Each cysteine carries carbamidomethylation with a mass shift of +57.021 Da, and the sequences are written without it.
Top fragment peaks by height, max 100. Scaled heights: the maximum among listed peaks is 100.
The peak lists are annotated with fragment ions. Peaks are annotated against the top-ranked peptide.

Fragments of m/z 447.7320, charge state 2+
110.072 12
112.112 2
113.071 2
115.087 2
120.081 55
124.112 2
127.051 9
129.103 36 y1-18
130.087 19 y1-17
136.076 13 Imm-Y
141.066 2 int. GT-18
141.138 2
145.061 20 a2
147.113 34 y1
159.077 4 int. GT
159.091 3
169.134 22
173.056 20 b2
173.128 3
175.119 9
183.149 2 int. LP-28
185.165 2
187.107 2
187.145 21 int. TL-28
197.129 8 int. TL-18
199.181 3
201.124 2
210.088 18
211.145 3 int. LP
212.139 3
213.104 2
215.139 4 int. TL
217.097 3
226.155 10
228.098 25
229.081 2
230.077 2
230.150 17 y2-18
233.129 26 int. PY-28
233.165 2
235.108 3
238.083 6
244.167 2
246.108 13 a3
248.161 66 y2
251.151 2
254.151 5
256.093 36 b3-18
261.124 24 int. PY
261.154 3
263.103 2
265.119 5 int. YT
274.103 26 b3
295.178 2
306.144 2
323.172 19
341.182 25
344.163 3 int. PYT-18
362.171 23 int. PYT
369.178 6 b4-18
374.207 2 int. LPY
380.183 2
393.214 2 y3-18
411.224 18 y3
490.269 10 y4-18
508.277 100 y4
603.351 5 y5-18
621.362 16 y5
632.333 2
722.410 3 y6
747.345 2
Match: DGTLPYTK
Certainty: very strong, 99%
Formula: C40H63N9O14; Theoretical neutral mass: 893.4494 Da; Intensity explained: 68%; Cleavages seen: 6 of 7; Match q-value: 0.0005; Measured neutral mass: 893.449 Da; Order not fixed by the main ion series: D1-G2

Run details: The peptides result from digestion with trypsin. The spectra were recorded on Q Exactive.